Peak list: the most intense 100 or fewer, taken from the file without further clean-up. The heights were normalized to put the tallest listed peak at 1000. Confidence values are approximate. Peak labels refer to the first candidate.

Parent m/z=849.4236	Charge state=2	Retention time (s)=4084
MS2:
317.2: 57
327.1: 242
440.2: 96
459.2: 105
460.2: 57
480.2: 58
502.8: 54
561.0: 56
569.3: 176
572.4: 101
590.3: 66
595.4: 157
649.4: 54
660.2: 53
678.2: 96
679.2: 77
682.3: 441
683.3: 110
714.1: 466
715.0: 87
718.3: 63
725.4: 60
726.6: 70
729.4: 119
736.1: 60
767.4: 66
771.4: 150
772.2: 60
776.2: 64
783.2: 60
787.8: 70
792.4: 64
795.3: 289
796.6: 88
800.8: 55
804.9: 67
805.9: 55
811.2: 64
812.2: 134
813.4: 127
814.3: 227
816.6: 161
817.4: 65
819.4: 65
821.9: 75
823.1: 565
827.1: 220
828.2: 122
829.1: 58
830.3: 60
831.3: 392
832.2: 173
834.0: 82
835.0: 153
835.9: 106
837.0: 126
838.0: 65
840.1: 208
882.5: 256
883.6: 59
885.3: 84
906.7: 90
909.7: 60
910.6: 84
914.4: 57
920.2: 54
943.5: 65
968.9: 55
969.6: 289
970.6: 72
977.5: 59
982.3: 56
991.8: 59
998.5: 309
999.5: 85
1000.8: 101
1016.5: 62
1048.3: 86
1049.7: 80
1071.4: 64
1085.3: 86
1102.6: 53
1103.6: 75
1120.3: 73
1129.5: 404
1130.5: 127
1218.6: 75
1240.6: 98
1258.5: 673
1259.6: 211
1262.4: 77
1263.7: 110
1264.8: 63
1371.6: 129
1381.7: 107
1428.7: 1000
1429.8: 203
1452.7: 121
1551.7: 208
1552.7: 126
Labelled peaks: 317.2 y3 +AVK, 480.2 y4 +Y, 595.4 y5 +D, 682.3 y6 +S, 795.3 y7 +I, 882.5 y8 +S, 969.6 y9 +S, 1129.5 y10 +C[Carbamidomethyl], 1258.5 y11 +E, 1371.6 y12 +I, 1428.7 y13 +G, 771.4 y14²⁺ +I, 327.1 b3 +[Carbamidomethyl]-VIG, 440.2 b4 +I, 569.3 b5 +E, 729.4 b6 +C[Carbamidomethyl], 1016.5 b9 +SSI, 1103.6 b10 +S, 1218.6 b11 +D, 1381.7 b12 +Y, 1452.7 b13 +A, 1551.7 b14 +V, 885.3 b8-H2O, 998.5 b9-H2O, 683.3 y6+i, 883.6 y8+i, 970.6 y9+i, 999.5 b9-H2O+i, 1130.5 y10+i, 1259.6 y11+i, 1429.8 y13+i, 1552.7 b14+i
Proposed peptide: [Carbamidomethyl]-VIGIEC[Carbamidomethyl]SSISDYAVK [0.90]
PTMs: carbamidomethylation on the N-terminus and carbamidomethylation on C6; Formula: C73H120N18O26S; Calculated mass: 1696.8342 Da; Error: -0.9 ppm; Bond coverage: 14 of 14

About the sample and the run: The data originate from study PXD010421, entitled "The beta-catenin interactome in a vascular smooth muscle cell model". Species of origin: Rattus norvegicus. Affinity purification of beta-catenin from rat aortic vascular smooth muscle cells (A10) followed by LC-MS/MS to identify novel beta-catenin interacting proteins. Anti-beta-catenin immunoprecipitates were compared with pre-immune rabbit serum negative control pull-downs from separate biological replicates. Recorded for this sample: strain: A10 (ATCC CRL-1476); material: aortic vascular smooth muscle cells; medium: high glucose DMEM with 10% fetal bovine serum; treatment: rabbit serum control pull-down; extract: immunoprecipitate eluate. The protein sample was treated with trypsin for digestion. Fragment spectra were generated by CID and measured on LTQ Orbitrap Elite. The fragment scans are low resolution (about ±0.5 m/z).